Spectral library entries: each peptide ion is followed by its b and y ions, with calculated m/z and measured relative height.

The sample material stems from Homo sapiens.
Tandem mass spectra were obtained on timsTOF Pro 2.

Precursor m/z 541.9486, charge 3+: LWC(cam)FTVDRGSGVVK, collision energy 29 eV
#1 [246.181,72] y2+
#2 [300.171,73] b2+
#3 [460.201,62] b3+
#4 [509.288,60] y10++
#5 [582.822,95] y11++
#6 [662.838,94] y12++
#7 [755.877,100] y13++
#8 [817.453,50] y8+
#9 [916.521,74] y9+
#10 [1017.569,50] y10+

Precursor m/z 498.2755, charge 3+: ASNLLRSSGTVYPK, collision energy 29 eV
#1 [244.166,46] y2+
#2 [273.119,24] b3+
#3 [328.198,54] b6++
#4 [407.229,41] y3+
#5 [494.265,39] b10++
#6 [497.769,41] y9++
#7 [499.287,46] b5+
#8 [506.297,48] y4+
#9 [554.311,42] y10++
#10 [607.345,13] y5+
#11 [610.854,46] y11++
#12 [655.389,25] b6+
#13 [664.366,21] y6+
#14 [667.875,89] y12++
#15 [673.857,25] b13++
#16 [711.391,100] y13++
#17 [751.398,14] y7+
#18 [829.453,22] b8+
#19 [838.430,34] y8+
#20 [987.522,26] b10+
#21 [994.532,32] y9+

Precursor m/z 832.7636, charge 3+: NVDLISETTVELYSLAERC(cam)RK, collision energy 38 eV
#1 [214.119,41] b2+
#2 [329.146,42] b3+
#3 [442.230,53] b4+
#4 [510.274,36] y8++
#5 [555.314,31] b5+
#6 [619.346,37] y4+
#7 [642.346,17] b6+
#8 [712.869,30] y11++
#9 [771.388,33] b7+
#10 [812.927,21] y13++
#11 [863.451,37] y14++
#12 [927.973,32] y15++
#13 [971.489,64] y16++
#14 [973.484,28] b9+
#15 [1019.542,28] y8+
#16 [1028.031,56] y17++
#17 [1072.552,34] b10+
#18 [1084.573,30] y18++
#19 [1097.538,21] b19++
#20 [1142.086,100] y19++

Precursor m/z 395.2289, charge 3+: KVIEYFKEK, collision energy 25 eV
#1 [276.163,67] y4++
#2 [404.250,54] y3+
#3 [478.758,59] y7++
#4 [519.287,35] b8++
#5 [528.292,36] y8++
#6 [551.319,6] y4+
#7 [633.361,27] b5+
#8 [714.382,100] y5+
#9 [780.429,55] b6+
#10 [843.425,51] y6+

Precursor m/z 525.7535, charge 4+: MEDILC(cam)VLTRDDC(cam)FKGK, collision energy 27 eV
#1 [376.117,57] b3+
#2 [489.201,54] b4+
#3 [602.285,65] b5+
#4 [620.311,93] y10++
#5 [669.845,35] y11++
#6 [731.339,76] b12++
#7 [749.861,57] y12++
#8 [806.403,96] y13++
#9 [862.945,100] y14++

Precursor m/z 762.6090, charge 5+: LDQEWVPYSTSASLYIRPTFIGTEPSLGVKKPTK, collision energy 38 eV
#1 [229.118,47] b2+
#2 [345.213,85] y3+
#3 [357.177,46] b3+
#4 [473.308,20] y4+
#5 [486.219,58] b4+
#6 [527.835,100] y10++
#7 [642.880,88] y12++
#8 [672.299,48] b5+
#9 [700.472,67] y6+
#10 [757.493,56] y7+
#11 [771.367,71] b6+
#12 [801.467,99] y15++
#13 [870.577,19] y8+
#14 [900.517,46] y17++
#15 [1035.109,53] y19++
#16 [1054.662,75] y10+
#17 [1116.641,58] y20++
#18 [1183.704,31] y11+
#19 [1216.699,47] y22++
#20 [1252.218,60] y23++
#21 [1341.774,21] y13+
#22 [1346.258,82] y25++

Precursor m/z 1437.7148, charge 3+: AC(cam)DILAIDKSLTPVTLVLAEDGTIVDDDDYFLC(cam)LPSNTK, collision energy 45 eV
#1 [449.235,21] y4+
#2 [546.288,100] y5+
#3 [659.372,40] y6+
#4 [819.403,18] y7+
#5 [932.487,23] y8+
#6 [998.063,46] b19++
#7 [1079.555,45] y9+
#8 [1120.098,4] b21++
#9 [1199.133,41] b23++
#10 [1301.677,29] b12+
#11 [1305.209,37] b25++
#12 [1362.722,32] b26++
#13 [1535.263,28] b29++

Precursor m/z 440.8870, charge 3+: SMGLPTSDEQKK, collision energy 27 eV
#1 [276.101,23] b3+
#2 [389.185,15] b4+
#3 [403.266,31] y3+
#4 [418.211,38] y7++
#5 [466.738,100] y8++
#6 [486.238,5] b5+
#7 [532.309,34] y4+
#8 [551.791,5] y10++
#9 [647.336,28] y5+
#10 [674.318,20] b7+
#11 [734.368,20] y6+
#12 [835.416,55] y7+
#13 [932.468,43] y8+